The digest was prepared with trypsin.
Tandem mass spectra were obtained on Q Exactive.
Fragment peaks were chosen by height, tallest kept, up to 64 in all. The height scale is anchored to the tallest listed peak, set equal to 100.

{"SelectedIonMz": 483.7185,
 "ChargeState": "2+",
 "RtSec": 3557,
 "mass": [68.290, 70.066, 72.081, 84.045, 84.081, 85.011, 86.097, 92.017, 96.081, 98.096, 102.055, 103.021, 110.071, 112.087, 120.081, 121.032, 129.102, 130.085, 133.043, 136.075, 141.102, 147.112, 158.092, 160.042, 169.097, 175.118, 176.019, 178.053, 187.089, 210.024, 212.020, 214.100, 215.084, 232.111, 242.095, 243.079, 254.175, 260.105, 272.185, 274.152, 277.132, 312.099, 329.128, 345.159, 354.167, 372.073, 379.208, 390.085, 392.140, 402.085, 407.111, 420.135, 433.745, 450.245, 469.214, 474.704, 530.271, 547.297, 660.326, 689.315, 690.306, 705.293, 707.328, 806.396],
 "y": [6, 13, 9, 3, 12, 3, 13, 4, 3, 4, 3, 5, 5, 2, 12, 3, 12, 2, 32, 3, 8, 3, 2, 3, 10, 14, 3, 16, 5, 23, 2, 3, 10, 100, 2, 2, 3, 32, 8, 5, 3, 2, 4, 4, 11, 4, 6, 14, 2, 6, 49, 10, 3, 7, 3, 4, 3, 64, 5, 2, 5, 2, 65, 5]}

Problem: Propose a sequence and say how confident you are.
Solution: C[Carbamidomethyl]VC[Carbamidomethyl]PAGFR 0.99

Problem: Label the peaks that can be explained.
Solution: 175.12 -> y1, 379.21 -> y3, 450.25 -> y4, 547.30 -> y5, 274.15 -> y5(2+), 707.33 -> y6, 354.17 -> y6(2+), 806.40 -> y7, 260.11 -> b2, 420.14 -> b3, 158.09 -> y1-17, 530.27 -> y5-17, 690.31 -> y6-17, 242.10 -> b2-18, 133.04 -> a1, 232.11 -> a2, 392.14 -> a3, 141.10 -> internal PA-28, 169.10 -> internal PA, 329.13 -> internal C[Carbamidomethyl]PA, 70.07 -> imm. P, 72.08 -> imm. V, 112.09 -> imm. R-17, 120.08 -> imm. F

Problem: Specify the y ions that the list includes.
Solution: y1, y3, y4, y5, y6 and y7.

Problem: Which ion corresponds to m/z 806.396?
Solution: The peak at m/z 806.396 is the ion y7, which here means the last 7 residues (VCPAGFR), charge 1+.